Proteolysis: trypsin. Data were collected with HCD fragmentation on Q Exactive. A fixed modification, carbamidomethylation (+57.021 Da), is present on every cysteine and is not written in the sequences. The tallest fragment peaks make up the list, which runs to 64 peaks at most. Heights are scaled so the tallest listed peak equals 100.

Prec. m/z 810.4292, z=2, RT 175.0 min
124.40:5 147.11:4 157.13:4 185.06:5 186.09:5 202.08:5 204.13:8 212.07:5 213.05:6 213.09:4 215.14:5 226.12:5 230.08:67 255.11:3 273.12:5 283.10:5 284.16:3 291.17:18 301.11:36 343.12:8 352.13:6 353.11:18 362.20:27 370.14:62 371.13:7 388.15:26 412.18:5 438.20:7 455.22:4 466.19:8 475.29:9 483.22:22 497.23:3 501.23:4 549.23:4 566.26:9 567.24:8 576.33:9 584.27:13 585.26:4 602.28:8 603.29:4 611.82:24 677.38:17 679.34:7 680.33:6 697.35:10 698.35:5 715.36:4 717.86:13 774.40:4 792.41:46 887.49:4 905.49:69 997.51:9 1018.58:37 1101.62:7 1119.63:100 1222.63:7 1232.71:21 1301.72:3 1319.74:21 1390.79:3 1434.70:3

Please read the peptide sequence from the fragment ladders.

The uncharged mass of the precursor at m/z 810.4292 (2+) is 1618.844 Da.

y ladder, read from the C-terminal end, beginning with water plus a proton (19.018):
y1 147.11: +128.09 = K
y2 204.13: +57.02 = G
y3 291.17: +87.04 = S
y4 362.20: +71.03 = A
y5 475.29: +113.09 = L/I
y6 576.33: +101.04 = T
y7 677.38: +101.05 = T
y8 792.41: +115.03 = D
y9 905.49: +113.08 = L/I
y10 1018.58: +113.09 = L/I
y11 1119.63: +101.05 = T
y12 1232.71: +113.08 = L/I
y13 1319.74: +87.03 = S
y14 1390.79: +71.05 = A
Whole peptide (MH+) minus the last y ion: 229.06 = a gap (could be D + N, in either order)

b ladder from the N-terminus, baseline proton = 1.007:
b2 230.08: +229.07 = a gap (could be D + N, in either order)
b3 301.11: +71.03 = A
b4 388.15: +87.04 = S
b5 501.23: +113.08 = L/I
b6 602.28: +101.05 = T
b7 715.36: +113.08 = L/I

Result: <229.07>ASLTLLDTTLASGK, incomplete where a mass is shown. Read L as L or I.

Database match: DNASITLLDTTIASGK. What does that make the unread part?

- DN: calculated 229.070, observed 229.07
Whole peptide: calculated 1618.841 Da, measured 1618.844.

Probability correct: 0.99
Interpreted peaks: 1119.63 [y11] | 905.49 [y9] | 230.08 [b2] | 370.14 [b4-H2O] | 792.41 [y8] | 1018.58 [y10] | 301.11 [b3] | 362.20 [y4] | 388.15 [b4] | 483.22 [b5-H2O] | 1232.71 [y12] | 1319.74 [y13] | 291.17 [y3] | 677.38 [y7] | 584.27 [b6-H2O] | 697.35 [b7-H2O] | 576.33 [y6] | 475.29 [y5] | 204.13 [y2] | 602.28 [b6] | 1101.62 [y11-H2O] | 213.05 [b2-NH3] | 283.10 [b3-H2O] | 186.09 [int NA] | 273.12 [a3] | 212.07 [b2-H2O] | 215.14 [int IT] | 202.08 [a2] | 501.23 [b5] | 715.36 [b7] | 147.11 [y1] | 774.40 [y8-H2O] | 887.49 [y9-H2O] | 1390.79 [y14] | 1301.72 [y13-H2O]